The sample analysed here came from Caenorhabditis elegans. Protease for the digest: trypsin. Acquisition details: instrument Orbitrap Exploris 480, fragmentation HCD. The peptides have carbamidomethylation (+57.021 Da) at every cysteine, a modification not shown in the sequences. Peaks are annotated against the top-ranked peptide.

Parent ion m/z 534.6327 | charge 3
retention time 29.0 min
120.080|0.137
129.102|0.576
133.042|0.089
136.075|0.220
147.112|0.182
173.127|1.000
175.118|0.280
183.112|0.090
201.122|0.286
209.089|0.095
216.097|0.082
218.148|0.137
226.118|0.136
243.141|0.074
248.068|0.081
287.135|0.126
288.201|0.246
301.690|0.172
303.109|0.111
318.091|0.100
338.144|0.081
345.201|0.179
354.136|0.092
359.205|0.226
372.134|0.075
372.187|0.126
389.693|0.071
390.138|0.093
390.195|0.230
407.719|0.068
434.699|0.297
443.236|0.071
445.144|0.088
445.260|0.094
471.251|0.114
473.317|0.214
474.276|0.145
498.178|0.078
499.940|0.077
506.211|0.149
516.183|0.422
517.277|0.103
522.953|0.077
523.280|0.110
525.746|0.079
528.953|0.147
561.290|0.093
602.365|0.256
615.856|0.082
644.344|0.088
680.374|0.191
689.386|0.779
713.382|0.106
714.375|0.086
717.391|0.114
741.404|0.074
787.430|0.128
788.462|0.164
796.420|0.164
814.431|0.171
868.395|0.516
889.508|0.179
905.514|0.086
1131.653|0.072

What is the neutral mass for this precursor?
The calculation (m/z − 1.00728) × 3 returns 1600.876 Da.

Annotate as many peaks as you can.
129.102 [y1-18], 147.112 [y1], 226.118 [b2-17], 243.141 [b2], 301.690 [y5^2], 345.201 [y6^2], 372.187 [b3], 407.719 [b7^2], 445.260 [y8^2], 471.251 [b4], 473.317 [y4], 528.953 [p-17^3], 602.365 [y5], 615.856 [y11^2], 680.374 [y12^2], 689.386 [y6], 713.382 [b6], 788.462 [y7], 796.420 [b7-18], 814.431 [b7], 889.508 [y8], 1131.653 [y10]

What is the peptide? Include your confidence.
  NKEVLETVSEGLRK [99%]

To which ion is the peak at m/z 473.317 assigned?
The ion y4 gives the peak at m/z 473.317; it corresponds to the last 4 residues (GLRK), charge 1+.

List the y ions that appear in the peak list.
y1, y4, y5, y6, y7, y8, y10, y11 and y12.

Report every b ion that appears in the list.
b2, b3, b4, b6 and b7.

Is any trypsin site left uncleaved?
2, namely after K2 and R13.